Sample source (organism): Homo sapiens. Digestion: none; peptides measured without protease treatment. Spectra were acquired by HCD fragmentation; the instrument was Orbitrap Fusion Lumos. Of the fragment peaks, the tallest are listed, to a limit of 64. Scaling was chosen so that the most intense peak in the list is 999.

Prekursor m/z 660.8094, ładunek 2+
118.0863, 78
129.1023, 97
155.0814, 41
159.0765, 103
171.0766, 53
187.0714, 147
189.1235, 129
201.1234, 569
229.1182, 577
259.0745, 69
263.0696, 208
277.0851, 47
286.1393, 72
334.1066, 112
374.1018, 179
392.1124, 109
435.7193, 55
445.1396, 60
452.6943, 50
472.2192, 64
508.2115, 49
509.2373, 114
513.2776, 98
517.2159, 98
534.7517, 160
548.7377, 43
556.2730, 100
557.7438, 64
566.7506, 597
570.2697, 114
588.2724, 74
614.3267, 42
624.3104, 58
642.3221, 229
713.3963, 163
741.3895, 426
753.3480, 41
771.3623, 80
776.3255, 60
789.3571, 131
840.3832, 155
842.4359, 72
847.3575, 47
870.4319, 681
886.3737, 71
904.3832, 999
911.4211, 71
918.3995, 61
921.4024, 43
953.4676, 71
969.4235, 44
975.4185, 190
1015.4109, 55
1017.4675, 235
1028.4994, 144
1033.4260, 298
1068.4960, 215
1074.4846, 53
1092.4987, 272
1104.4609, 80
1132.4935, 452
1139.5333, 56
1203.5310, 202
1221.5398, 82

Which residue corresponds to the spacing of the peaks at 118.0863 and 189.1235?
Here the gap is 71.0372, a match for alanine (A) with its residue mass of 71.0371.

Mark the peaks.
y1 at 118.09 | internal EG-CO at 159.08 | internal EG at 187.07 | y2 at 189.12 | a2 at 201.12 | b2 at 229.12 | internal EM[Oxidation]-H2O at 259.07 | internal M[Oxidation]D at 263.07 | internal EM[Oxidation] at 277.09 | b3 at 286.14 | internal M[Oxidation]DA at 334.11 | internal EM[Oxidation]D-H2O at 374.10 | internal EM[Oxidation]D at 392.11 | b8^2+ at 435.72 | b9^2+ at 509.24 | b5 at 513.28 | b10-H2O^2+ at 557.74 | b10^2+ at 566.75 | a6 at 614.33 | b6-H2O at 624.31 | b6 at 642.32 | a7 at 713.40 | b7 at 741.39 | a8 at 842.44 | b8 at 870.43 | b9-CH4SO at 953.47 | b9 at 1017.47 | y10-CH4SO at 1028.50 | b10-CH4SO at 1068.50 | y10-H2O at 1074.48 | y10 at 1092.50 | b10 at 1132.49 | b11-CH4SO at 1139.53 | b11 at 1203.53 | y11 at 1221.54

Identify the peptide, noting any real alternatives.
{"VEGAREVEM[Oxidation]DAV": 0.99}

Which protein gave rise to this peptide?
Carbamoyl-phosphate synthase [ammonia], mitochondrial (CPS1, P31327), residues 1170 to 1181.

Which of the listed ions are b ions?
b2, b3, b5, b6, b7, b8, b9, b10 and b11.

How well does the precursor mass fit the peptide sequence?
The calculated value is m/z 660.8086, and the resulting error is +1.1 ppm.